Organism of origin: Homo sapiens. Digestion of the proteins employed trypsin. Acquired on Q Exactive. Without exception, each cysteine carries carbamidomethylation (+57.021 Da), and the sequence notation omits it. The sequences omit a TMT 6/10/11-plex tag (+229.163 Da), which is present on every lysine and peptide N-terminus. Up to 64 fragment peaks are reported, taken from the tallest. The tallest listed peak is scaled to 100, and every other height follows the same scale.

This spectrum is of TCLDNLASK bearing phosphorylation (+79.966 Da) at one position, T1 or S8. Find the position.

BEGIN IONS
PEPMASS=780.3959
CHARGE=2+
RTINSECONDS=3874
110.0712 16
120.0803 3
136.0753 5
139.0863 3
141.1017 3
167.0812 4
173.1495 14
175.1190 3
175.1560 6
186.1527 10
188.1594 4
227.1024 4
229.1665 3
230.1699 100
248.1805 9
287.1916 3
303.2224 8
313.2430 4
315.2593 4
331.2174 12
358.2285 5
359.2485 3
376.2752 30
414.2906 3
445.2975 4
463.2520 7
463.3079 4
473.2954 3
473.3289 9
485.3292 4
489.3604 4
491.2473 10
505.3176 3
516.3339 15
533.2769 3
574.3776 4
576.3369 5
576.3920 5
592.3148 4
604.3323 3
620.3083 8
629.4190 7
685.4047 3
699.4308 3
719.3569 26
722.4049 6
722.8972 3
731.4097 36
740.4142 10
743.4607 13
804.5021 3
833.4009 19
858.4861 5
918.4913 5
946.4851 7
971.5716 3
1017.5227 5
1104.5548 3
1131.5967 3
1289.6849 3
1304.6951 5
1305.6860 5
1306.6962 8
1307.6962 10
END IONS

The residue carrying it is S8: TCLDNLAS[Phospho]K. Evidence: b1 at 331.2174, b4 at 719.3569 and b5 at 833.4009. Fits S8. Does not fit T1.

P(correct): 99%
Assignments:
ion	m/z
tag ion	230.17
a1	303.22
b1	331.22
y1-NH3	359.25
y1	376.28
y2-H3PO4	445.30
a2	463.25
b2	491.25
y3-H3PO4	516.33
a3	576.34
b3	604.33
y4-H3PO4	629.42
b4	719.36
prec-H3PO4^2	731.41
y5-H3PO4	743.46
b5	833.40
y6-H3PO4	858.49
a6	918.49
b6	946.49
y7-H3PO4	971.57
b7	1017.52
y8-H3PO4	1131.60